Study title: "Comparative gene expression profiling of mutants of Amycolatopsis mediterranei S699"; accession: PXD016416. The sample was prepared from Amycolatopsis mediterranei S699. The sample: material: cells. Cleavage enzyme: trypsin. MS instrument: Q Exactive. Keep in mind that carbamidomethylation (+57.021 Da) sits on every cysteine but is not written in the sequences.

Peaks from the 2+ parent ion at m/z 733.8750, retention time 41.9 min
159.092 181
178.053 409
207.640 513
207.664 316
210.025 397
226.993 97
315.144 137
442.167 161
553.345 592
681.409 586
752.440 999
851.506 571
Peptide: EGDWQVAGAPPALR, probability 90%
Modified residues: none
Molecular formula: C65H99N19O20
Precursor mass error: +2.8 ppm
Share of listed intensity explained: 62%
Cleavages seen: 4 of 13
From protein: Malate synthase (RAM_09695, A0A9R0NTN0)
Residues: 69-82
Species: Amycolatopsis mediterranei
Measured neutral mass: 1465.735 Da
Residues whose order the peaks leave open: E1-Q5, G8-A9, P10-R14
Matched peaks: y5 at 553.345, y7 at 681.409, y8 at 752.440, y9 at 851.506, int(WQ) at 315.144, immonium W at 159.092